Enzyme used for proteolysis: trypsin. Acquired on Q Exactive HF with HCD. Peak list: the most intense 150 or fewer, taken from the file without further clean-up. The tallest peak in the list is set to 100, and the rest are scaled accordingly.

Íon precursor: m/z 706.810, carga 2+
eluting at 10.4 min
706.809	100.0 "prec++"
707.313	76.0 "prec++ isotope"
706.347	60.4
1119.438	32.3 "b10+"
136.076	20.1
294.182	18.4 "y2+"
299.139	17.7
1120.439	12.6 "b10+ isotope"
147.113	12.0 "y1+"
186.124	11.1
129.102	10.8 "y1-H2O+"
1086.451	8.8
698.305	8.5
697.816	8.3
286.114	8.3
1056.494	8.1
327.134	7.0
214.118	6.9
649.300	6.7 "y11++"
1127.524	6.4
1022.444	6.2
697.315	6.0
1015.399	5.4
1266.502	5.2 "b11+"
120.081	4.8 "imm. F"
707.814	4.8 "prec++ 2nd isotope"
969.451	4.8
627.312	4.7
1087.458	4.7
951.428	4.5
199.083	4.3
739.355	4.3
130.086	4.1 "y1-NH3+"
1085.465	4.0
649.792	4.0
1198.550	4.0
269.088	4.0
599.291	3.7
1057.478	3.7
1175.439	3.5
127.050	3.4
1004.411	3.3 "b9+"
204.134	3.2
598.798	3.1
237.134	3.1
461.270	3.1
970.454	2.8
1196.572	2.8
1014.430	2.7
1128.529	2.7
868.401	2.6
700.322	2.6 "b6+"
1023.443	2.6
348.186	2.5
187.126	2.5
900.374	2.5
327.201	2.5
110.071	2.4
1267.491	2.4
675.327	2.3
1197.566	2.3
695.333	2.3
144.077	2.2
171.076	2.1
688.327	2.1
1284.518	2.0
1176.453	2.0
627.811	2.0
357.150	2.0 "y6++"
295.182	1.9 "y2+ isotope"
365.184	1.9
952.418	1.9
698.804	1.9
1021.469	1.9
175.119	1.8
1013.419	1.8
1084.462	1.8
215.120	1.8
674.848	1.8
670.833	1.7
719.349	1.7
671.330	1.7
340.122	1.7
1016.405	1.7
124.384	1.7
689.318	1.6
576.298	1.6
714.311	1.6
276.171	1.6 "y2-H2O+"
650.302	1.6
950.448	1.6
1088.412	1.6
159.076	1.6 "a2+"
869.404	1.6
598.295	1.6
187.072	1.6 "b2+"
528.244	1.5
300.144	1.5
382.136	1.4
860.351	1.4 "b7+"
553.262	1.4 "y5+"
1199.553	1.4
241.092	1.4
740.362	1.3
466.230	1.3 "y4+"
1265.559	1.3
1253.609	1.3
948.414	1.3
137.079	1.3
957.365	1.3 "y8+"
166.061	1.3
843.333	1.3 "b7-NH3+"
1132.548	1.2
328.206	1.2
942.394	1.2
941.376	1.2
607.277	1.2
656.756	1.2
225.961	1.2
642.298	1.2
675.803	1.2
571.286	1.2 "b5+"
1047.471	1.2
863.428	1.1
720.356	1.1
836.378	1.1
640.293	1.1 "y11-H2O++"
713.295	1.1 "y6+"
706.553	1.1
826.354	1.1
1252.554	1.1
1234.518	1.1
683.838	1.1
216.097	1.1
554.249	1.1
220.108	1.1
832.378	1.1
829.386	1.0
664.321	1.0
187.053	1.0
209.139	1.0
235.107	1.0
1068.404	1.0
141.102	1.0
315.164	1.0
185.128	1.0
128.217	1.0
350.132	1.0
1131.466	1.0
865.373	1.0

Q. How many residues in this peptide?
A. A total of 12 residues.

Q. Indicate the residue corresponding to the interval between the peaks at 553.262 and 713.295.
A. The difference is 160.033, which corresponds to cysteine (C) with carbamidomethylation, residue mass 160.031.

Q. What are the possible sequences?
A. DALRDEC[Carbamidomethyl]SGDFK (99%)